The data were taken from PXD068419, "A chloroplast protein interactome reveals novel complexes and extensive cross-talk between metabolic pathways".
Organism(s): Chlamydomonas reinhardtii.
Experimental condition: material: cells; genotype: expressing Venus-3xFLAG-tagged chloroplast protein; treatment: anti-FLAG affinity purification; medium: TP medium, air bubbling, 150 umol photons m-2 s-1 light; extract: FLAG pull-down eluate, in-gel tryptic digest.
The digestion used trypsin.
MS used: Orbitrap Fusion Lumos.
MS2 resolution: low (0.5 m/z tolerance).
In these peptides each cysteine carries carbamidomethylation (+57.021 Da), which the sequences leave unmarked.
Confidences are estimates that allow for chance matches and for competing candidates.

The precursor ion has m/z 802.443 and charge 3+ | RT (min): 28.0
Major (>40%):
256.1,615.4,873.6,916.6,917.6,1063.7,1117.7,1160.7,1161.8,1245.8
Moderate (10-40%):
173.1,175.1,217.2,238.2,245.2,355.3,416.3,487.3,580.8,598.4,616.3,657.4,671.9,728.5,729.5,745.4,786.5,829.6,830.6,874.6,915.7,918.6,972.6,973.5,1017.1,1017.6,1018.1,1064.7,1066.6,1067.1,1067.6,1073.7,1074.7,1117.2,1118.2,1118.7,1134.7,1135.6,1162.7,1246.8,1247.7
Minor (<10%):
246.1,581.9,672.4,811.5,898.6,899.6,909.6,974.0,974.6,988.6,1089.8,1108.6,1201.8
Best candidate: ATTVSELRGTTKPFSTLQAAVAR - secure
PTMs: none | Theoretical neutral mass: 2404.3074 Da | Bond coverage: 15 of 22 | Protein match: Dihydrolipoamide acetyltransferase component of pyruvate dehydrogenase complex (CHLRE_03g158900v5, A0A2K3DW88) | Species: Chlamydomonas reinhardtii | Precursor neutral mass: 2404.307 Da | Residues the ladder does not order: A1-T2, E6-G9, A20-A22
Fragment annotation:
  173.1 b2
  175.1 y1
  256.1 b3-H2O
  355.3 b4-H2O
  416.3 y4
  487.3 y5
  580.8 y11++
  598.4 y6-NH3
  615.4 y6
  616.3 y6 iso1
  671.9 b13++
  728.5 y7
  729.5 y7 iso1
  745.4 b14++ or y21+++
  811.5 y8-H2O
  829.6 y8
  830.6 y8 iso1
  899.6 y9-NH3
  915.7 b9
  916.6 y9
  917.6 y9 iso1
  974.0 y18++
  988.6 a10
  1017.1 y19++
  1063.7 y10
  1064.7 y10 iso1
  1066.6 y20++
  1089.8 a11
  1117.2 y21++
  1117.7 b11
  1160.7 y11
  1161.8 y11 iso1
  1245.8 b12
  1246.8 b12 iso1